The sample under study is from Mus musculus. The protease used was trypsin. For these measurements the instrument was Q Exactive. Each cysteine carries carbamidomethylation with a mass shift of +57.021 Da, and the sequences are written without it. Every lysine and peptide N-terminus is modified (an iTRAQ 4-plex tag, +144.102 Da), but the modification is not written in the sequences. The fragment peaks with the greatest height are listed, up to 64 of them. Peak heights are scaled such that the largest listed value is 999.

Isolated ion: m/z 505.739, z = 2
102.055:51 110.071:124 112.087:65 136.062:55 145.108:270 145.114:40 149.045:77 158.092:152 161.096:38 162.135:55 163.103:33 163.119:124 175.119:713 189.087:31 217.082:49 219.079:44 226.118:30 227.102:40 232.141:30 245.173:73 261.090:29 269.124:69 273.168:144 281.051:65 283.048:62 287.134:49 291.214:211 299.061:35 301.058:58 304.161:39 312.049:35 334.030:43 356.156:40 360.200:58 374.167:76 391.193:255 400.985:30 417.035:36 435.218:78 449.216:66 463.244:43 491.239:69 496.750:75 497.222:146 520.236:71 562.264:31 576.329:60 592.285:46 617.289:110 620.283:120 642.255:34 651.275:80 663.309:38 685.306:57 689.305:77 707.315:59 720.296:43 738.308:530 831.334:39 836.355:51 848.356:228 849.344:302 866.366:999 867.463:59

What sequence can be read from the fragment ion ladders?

The neutral mass calculated from the precursor m/z 505.739 and charge 2+ is 1009.463 Da.

Take water plus a proton (19.018) as the start and read the y series from the C-terminus:
y1 175.119: +156.101 = R
y2 304.161: +129.042 = E
y3 391.193: +87.032 = S
y4 520.236: +129.043 = E
y5 651.275: +131.039 = M
y6 738.308: +87.033 = S
Intact peptide (MH+) less the final y ion: 272.16 = Q with the terminal +144.10

b ions read from the N-terminal end; the starting point is a proton (1.007):
b1 273.168: +272.161 = Q with the terminal +144.10
b2 360.200: +87.032 = S
b3 491.239: +131.039 = M
b4 620.283: +129.044 = E
b5 707.315: +87.032 = S
b6 836.355: +129.040 = E
Remaining mass between the last b ion and MH+ - H2O: 156.11 = R

The match is the peptide QSMESER. Its calculated mass is 1009.462 Da.

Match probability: 99%
Fragment matches: 175.12 (y_1), 304.16 (y_2), 391.19 (y_3), 520.24 (y_4), 651.28 (y_5), 738.31 (y_6), 273.17 (b_1), 360.20 (b_2), 491.24 (b_3), 620.28 (b_4), 707.32 (b_5), 836.36 (b_6), 158.09 (y_1-NH3), 287.13 (y_2-NH3), 374.17 (y_3-NH3), 720.30 (y_6-H2O), 689.31 (b_5-H2O), 245.17 (a_1), 463.24 (a_3), 592.29 (a_4), 497.22 (parent-NH3²⁺), 189.09 (internal ES-CO), 217.08 (internal ES), 219.08 (internal SM), 261.09 (internal ME), 102.06 (E immonium), 112.09 (R-NH3 immonium), 145.11 (tag ion)